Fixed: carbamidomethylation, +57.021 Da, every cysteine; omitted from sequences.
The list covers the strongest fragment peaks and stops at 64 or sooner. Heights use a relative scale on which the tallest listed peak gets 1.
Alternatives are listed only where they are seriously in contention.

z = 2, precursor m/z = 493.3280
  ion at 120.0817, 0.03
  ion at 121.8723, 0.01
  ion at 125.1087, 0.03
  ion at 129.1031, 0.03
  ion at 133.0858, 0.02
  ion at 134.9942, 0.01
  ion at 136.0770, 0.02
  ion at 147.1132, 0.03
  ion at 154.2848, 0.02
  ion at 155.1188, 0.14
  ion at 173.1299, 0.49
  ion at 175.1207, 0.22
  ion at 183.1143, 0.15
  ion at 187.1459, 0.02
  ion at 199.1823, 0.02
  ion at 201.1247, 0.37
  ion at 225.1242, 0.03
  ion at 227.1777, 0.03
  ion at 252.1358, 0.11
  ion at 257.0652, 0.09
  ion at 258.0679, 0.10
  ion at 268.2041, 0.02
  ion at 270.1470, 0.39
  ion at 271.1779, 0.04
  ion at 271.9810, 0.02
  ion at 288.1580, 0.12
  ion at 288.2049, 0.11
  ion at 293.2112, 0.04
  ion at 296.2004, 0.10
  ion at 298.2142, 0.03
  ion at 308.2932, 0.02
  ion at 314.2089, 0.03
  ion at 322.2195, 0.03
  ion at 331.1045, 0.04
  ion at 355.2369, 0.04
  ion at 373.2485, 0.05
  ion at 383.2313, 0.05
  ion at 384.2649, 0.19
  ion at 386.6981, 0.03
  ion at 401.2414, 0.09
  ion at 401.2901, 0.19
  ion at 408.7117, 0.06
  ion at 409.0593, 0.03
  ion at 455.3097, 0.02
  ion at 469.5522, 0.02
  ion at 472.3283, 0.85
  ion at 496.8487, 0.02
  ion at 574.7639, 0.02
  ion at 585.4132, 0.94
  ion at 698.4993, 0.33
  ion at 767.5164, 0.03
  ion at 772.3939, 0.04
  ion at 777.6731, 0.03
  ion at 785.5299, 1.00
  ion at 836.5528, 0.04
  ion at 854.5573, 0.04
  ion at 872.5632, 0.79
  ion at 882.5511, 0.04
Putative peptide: LSSLLALLR - 0.99
Calculated mass: 984.6332 Da
Intensity explained: 85%
Source protein: Chondroitin sulfate glucuronyltransferase (CHPF2, Q9P2E5)
Taxon: Homo sapiens
Measured neutral mass: 984.641 Da
Order not shown by the fragments: none
Matched peaks:
| m/z | ion |
|---|---|
| 173.1299 | a2 |
| 175.1207 | y1 |
| 183.1143 | b2-H2O |
| 199.1823 | int LL-CO |
| 201.1247 | b2 |
| 227.1777 | int LL |
| 270.1470 | b3-H2O |
| 271.1779 | y2-NH3 |
| 288.1580 | b3 |
| 288.2049 | y2 |
| 293.2112 | y5 2+ |
| 296.2004 | int SLL-H2O |
| 298.2142 | int LLA |
| 314.2089 | int SLL |
| 373.2485 | a4 |
| 383.2313 | b4-H2O |
| 384.2649 | y3-NH3 |
| 401.2414 | b4 |
| 401.2901 | y3 |
| 472.3283 | y4 |
| 585.4132 | y5 |
| 698.4993 | y6 |
| 767.5164 | y7-H2O |
| 785.5299 | y7 |
| 854.5573 | y8-H2O |
| 872.5632 | y8 |

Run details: Sample origin: Homo sapiens. Protease: trypsin. Fragment ions were generated by HCD.